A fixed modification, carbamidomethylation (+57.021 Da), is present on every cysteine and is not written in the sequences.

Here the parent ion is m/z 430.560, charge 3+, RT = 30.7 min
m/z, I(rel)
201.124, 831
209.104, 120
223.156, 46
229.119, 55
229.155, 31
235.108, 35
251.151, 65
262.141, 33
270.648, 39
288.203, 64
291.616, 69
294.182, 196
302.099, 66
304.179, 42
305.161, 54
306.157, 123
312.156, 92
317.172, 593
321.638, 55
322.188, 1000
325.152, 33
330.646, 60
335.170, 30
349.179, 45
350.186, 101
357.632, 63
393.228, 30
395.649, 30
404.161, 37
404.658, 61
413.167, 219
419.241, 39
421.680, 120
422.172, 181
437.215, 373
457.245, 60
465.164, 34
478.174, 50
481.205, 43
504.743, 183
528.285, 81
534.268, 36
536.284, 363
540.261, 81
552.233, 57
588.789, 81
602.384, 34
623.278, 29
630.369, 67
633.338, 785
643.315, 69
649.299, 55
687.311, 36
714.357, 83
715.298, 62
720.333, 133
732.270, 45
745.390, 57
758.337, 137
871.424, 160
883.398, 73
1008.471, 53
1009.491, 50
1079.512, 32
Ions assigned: 294.182 (y2), 457.245 (y3), 528.285 (y4), 643.315 (y5), 758.337 (y6), 871.424 (y7), 1008.471 (y8), 504.743 (y8^2+), 1079.512 (y9), 540.261 (y9^2+), 588.789 (y10^2+), 419.241 (b4)
Suggested sequence: LPAHLDDAYFK, probability 90%
Formula: C61H88N14O17
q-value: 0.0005
Protein: Large ribosomal subunit protein eL6 (Rpl6, A0A3G1T1C8)
Position in protein: 185-195
Species: Galleria mellonella
Precursor neutral mass: 1288.658 Da

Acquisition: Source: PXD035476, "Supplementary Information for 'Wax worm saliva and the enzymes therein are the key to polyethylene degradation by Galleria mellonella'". The analysed material came from Galleria mellonella. Recorded for this sample: material: saliva; time: larva; medium: beeswax. Protease: trypsin. The experiment used Q Exactive HF as its mass spectrometer.